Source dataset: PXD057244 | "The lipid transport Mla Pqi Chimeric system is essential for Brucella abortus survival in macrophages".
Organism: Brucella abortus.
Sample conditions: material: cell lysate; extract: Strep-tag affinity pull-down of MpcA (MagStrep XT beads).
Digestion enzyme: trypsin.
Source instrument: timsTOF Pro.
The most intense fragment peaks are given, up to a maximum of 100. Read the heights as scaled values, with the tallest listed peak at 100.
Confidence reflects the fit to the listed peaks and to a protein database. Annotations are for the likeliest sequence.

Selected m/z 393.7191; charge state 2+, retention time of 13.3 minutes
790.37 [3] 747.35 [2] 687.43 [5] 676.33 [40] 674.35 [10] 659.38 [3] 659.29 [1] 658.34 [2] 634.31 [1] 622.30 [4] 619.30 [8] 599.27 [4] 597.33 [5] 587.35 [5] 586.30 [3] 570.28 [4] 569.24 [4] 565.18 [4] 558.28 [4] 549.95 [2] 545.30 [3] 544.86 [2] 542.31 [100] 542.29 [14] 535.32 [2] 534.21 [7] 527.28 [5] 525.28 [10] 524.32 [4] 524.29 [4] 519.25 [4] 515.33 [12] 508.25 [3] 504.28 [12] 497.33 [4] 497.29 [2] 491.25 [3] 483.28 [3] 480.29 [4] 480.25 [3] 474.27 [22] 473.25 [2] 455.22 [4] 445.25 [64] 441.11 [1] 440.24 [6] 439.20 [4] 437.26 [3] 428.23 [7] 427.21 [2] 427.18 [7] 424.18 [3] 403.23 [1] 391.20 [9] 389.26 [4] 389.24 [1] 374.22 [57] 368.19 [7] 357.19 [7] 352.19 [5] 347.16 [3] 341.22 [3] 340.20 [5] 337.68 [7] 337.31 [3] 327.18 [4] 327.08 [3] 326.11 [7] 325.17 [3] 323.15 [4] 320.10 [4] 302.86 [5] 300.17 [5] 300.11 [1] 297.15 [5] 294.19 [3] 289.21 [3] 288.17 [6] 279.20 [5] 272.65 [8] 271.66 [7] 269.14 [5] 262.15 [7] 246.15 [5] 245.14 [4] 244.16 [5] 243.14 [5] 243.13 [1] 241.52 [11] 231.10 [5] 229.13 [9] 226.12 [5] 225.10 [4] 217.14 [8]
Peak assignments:
| m/z | ion |
|---|---|
| 217.14 | a2 |
| 226.12 | PAG internal |
| 229.13 | y2-NH3 |
| 245.14 | b2 |
| 246.15 | y2 |
| 271.66 | y6(2+) |
| 357.19 | y4-NH3 |
| 368.19 | PAGAA internal |
| 374.22 | y4 |
| 428.23 | y5-NH3 |
| 445.25 | y5 |
| 525.28 | y6-NH3 |
| 542.31 | y6 |
First choice: LMPAGAAR (confidence 0.98)
Elemental formula: C33H59N11O9S | Calculated mass: 785.4218 Da | Explained intensity: 42% | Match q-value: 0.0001 | Species: Brucella abortus | Order not shown by the fragments: L1-M2, G5-A6, A7-R8